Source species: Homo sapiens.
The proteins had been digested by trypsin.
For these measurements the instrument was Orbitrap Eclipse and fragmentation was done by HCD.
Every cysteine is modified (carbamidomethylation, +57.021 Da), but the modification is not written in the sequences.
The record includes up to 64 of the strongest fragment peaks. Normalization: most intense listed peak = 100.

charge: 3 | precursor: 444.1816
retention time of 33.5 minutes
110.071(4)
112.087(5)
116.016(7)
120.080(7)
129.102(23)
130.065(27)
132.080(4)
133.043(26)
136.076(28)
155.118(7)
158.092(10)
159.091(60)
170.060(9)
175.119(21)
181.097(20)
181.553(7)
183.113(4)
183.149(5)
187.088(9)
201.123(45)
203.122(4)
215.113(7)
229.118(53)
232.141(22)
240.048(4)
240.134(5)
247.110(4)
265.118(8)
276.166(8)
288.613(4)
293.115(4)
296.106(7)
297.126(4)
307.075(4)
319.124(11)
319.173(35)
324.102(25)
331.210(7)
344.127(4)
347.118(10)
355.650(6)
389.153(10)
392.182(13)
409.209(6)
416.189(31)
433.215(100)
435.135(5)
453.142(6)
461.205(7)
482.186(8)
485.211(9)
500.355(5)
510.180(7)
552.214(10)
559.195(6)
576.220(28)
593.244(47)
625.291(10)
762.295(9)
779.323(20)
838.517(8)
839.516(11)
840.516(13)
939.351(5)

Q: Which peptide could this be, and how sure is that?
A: VEYCWCNSGR
Confidence: almost certain, 99%

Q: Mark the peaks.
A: 112.087: immonium R-17; 133.043: immonium C(cam); 136.076: immonium Y; 158.092: y1-17; 159.091: immonium W; 175.119: y1; 201.123: a2; 215.113: y2-17; 229.118: b2; 232.141: y2; 265.118: internal-EY-28; 288.613: y5-17^2; 293.115: internal-EY; 296.106: internal-YC-28; 297.126: y5^2; 319.124: internal-CW-28; 319.173: y3; 324.102: internal-YC; 347.118: internal-CW; 392.182: b3; 416.189: y4-17; 433.215: y4; 435.135: internal-EYC-18; 453.142: internal-EYC; 510.180: internal-YCW; 552.214: b4; 576.220: y5-17; 593.244: y5; 762.295: y6-17; 779.323: y6; 939.351: y7